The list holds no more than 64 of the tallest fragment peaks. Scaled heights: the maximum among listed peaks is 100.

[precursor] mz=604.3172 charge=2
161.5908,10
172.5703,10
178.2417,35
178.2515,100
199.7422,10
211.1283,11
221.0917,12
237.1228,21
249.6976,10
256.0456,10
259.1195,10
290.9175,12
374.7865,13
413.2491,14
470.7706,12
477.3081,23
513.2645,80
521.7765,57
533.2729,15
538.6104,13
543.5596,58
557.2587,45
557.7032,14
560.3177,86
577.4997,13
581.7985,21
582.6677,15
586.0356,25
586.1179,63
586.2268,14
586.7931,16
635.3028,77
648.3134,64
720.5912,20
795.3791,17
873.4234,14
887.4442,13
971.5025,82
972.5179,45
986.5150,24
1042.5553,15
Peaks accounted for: y(2) +AF (237.1228), y(5) +PWQ (648.3134), y(6) +F (795.3791), b(4) (413.2491), b(5) +F (560.3177), b(8) +PWQ (971.5025), b(9)^2 +A (521.7765), b(9)-NH3^2 (513.2645)
Sequence: KLGNFPWQAF [0.90]
Modifications: none; Chemical formula: C60H82N14O13; Mass error: +1.0 ppm; Matched intensity: 35%; Backbone bonds with an ion: 4 of 9; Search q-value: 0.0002; Source protein: Complement C1r subcomponent-like protein (C1RL, Q9NZP8); Protein positions: 252-261; Protein's organism: Homo sapiens; Neutral mass: 1206.620 Da

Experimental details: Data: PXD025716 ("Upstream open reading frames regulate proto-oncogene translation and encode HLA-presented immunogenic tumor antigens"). This sample is of Homo sapiens origin. The sample: material: CD34-enriched hematopoietic progenitor cells from mobilized blood; clinical group: benign (no hematological malignancy); extract: HLA class I peptides (W6/32 immunoaffinity); method: nano-LC-MS/MS, Orbitrap Fusion Lumos, CID, positive. Digestion protocol: none (no protease). Peptide fragmentation: CID.